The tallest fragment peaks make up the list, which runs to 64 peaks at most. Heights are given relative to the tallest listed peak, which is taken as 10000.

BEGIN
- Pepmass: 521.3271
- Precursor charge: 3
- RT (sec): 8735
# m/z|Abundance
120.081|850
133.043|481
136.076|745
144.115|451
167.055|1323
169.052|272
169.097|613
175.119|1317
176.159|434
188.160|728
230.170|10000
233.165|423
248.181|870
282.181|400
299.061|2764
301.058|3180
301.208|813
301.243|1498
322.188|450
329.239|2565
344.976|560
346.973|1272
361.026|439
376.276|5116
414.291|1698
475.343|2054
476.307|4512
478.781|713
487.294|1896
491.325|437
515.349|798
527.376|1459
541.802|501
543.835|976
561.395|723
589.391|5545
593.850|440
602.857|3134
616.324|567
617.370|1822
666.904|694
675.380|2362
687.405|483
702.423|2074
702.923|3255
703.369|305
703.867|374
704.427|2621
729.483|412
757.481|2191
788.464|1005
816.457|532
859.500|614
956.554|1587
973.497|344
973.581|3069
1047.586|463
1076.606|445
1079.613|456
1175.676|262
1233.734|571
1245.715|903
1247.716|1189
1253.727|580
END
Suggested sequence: (tmt)-VFLPALC(cam)RK(tmt)
P(correct): 98%
Mods: a TMT 6/10/11-plex tag on the N-terminus, carbamidomethylation on C7 and a TMT 6/10/11-plex tag on K9
Formula: C67[13C]8H126N16[15N]2O15S
Precursor error: +0.9 ppm
Bond coverage: 5 of 8
Source protein: Large ribosomal subunit protein eL8 (RPL7A, P62424)
Position in protein: 168-176
Taxon: Homo sapiens
Neutral mass: 1560.959 Da
Order not fixed by the main ion series: P4-A5, L6-R8
Fragment matches: 376.276 = y1, 973.581 = y6, 487.294 = y6++, 543.835 = y7++, 1233.734 = y8, 617.370 = y8++, 329.239 = b1, 476.307 = b2, 589.391 = b3, 757.481 = b5, 593.850 = b8++, 515.349 = y2-NH3, 675.380 = y3-NH3, 788.464 = y4-NH3, 859.500 = y5-NH3, 956.554 = y6-NH3, 478.781 = y6-NH3++, 301.243 = a1, 561.395 = a3, 729.483 = a5, 169.097 = PA internal, 282.181 = LPA internal, 120.081 = imm F, 133.043 = imm C(cam), 230.170 = intact tag

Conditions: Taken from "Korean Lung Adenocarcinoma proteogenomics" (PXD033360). The origin of the sample is Homo sapiens. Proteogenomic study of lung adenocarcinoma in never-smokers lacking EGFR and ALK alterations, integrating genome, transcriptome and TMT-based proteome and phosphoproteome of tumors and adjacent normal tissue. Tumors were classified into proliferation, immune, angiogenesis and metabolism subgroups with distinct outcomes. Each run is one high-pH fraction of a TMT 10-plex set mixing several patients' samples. Experimental condition: material: lung tissue; clinical group: never-smoker lung adenocarcinoma without EGFR or ALK alteration; extract: tryptic peptides, high-pH reversed-phase fraction, global proteome; fraction: 13. Digestion was done with trypsin. The mass spectrometer used was Q Exactive, with HCD as the fragmentation method.